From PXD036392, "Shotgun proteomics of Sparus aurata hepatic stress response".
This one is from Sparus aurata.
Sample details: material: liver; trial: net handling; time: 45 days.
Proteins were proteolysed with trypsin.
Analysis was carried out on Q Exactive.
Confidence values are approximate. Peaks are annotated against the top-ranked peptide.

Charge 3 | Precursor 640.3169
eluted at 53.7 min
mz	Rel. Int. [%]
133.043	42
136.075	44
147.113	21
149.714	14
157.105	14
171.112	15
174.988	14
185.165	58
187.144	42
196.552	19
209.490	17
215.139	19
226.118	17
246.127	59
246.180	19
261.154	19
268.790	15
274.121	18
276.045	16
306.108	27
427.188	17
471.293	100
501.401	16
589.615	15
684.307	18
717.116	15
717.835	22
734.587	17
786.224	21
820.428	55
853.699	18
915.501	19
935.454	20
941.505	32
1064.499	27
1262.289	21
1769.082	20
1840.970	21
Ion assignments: {"y1": 147.113, "y2": 261.154, "y4": 471.293, "y7": 820.428, "y8": 935.454, "y9": 1064.499, "a2": 185.165, "imm C(cam)": 133.043}
Match: VLC[+57.0215]LGPSQEDPDHPINK
ID confidence: probable
Mass error: +1.8 ppm; Cleavages seen: 6 of 16; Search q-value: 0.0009; Precursor neutral mass: 1917.929 Da